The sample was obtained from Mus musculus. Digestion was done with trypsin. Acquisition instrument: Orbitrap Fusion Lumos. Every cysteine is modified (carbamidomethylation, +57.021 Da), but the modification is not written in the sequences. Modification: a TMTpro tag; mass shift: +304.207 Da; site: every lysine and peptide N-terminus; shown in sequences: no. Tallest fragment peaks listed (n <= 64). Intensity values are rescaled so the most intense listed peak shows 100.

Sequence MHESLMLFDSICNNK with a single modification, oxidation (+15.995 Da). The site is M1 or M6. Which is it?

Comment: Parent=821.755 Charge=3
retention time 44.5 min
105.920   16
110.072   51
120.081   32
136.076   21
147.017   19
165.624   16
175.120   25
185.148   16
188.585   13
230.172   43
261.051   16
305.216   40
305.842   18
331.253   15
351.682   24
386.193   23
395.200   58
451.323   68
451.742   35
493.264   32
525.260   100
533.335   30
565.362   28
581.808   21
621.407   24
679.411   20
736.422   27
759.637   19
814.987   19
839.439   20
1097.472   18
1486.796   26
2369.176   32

b3^2+ at 351.682, b4^2+ at 395.200 and b5^2+ at 451.742 can be matched with the modification on M6, but not with it on M1. It is on M6, making the peptide MHESLM[Oxidation]LFDSICNNK.

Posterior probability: 0.99
Explained peaks: 451.323 y1, 565.362 y2, 679.411 y3, 839.439 y4, 351.682 b3^2+, 395.200 b4^2+, 451.742 b5^2+, 525.260 b6^2+, 581.808 b7^2+, 386.193 b4-18^2+, 110.072 immonium H, 120.081 immonium F, 305.216 cleaved tag